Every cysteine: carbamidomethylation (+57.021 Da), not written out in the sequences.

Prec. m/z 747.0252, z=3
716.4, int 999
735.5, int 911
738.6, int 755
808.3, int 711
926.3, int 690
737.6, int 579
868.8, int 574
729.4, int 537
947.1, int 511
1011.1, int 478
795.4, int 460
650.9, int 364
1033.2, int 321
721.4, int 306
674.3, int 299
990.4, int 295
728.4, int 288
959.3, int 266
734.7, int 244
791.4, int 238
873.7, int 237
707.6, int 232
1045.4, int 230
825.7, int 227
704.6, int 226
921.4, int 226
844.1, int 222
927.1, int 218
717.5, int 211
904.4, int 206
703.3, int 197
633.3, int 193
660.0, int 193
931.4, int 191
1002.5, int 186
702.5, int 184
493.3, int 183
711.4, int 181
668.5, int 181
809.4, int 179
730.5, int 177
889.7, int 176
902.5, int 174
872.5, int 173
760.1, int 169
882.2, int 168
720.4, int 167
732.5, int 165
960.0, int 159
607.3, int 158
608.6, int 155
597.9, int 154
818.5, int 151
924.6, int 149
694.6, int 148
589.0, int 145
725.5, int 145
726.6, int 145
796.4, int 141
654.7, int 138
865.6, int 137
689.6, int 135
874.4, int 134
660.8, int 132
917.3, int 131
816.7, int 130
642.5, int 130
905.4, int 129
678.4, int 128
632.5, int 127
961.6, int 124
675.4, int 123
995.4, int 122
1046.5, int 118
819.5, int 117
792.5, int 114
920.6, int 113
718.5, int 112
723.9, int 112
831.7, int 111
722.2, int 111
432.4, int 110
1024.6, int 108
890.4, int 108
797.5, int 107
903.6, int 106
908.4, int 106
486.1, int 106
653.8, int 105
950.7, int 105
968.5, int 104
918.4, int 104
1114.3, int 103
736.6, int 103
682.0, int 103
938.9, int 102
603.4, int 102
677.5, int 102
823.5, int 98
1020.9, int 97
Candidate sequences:
* RAFQDQDLASWLSNNGNFR (prob. 99%)
Modifications: none; Chemical formula: C97H143N31O31; Monoisotopic mass: 2238.0566 Da; Error: -1.3 ppm; Share of listed intensity explained: 25%; Observed mass: 2238.054 Da; Order not shown by the fragments: R1-Q4, D5-L8, S10-W11, N17-F18
Peak assignments: y4 (493.3), y10 2+ (597.9), y5 (607.3), y11 2+ (633.3), b11-H2O 2+ (650.9), b11 2+ (660.0), b12 2+ (716.4), y6 (721.4), y6 13C (722.2), b13 2+ (760.1), y7 (808.3), y7 13C (809.4), y15 2+ (868.8), b16 2+ (902.5), y8 (921.4), b18 2+ (1033.2), b9 (1045.4), b9 13C (1046.5)

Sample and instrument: The sample was obtained from Magallana gigas. Experimental condition: material: gill mitochondria; extract: phosphoprotein-enriched mitochondrial proteins. Digestion protease: trypsin. Fragment m/z values are accurate only to about 0.5.